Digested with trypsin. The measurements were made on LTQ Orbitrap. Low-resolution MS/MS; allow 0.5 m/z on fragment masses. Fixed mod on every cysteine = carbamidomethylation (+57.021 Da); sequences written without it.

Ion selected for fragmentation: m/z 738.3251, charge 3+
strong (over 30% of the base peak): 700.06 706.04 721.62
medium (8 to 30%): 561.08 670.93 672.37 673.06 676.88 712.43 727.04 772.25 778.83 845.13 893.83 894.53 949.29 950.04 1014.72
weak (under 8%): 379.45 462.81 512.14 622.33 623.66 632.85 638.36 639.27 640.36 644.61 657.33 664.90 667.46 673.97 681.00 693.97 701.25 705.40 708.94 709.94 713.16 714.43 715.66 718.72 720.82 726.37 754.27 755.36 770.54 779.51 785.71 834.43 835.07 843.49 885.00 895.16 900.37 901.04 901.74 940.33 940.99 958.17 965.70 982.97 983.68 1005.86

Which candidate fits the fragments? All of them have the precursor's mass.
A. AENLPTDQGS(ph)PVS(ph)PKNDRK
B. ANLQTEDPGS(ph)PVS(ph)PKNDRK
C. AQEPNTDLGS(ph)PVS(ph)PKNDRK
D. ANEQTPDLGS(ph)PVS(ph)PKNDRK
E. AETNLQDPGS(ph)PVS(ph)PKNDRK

B, i.e. ANLQTEDPGS(ph)PVS(ph)PKNDRK. Ion types: b and y; matched: 9 for A, 14 for B, 7 for C, 9 for D and 10 for E.

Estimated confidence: confident, 99%
Interpreted peaks: y(12)²⁺ = 721.62 | precursor-H3PO4³⁺ = 706.04 | y(15)²⁺ = 893.83 | y(11)²⁺ = 673.06 | y(12)-H3PO4²⁺ = 672.37 | y(15)-H3PO4²⁺ = 845.13 | y(17)²⁺ = 1014.72 | y(17)³⁺ = 676.88 | y(9)²⁺ = 561.08 | b(7) = 772.25 | y(13)²⁺ = 778.83 | y(12)-H2O²⁺ = 712.43 | y(14)²⁺ = 843.49 | b(6) = 657.33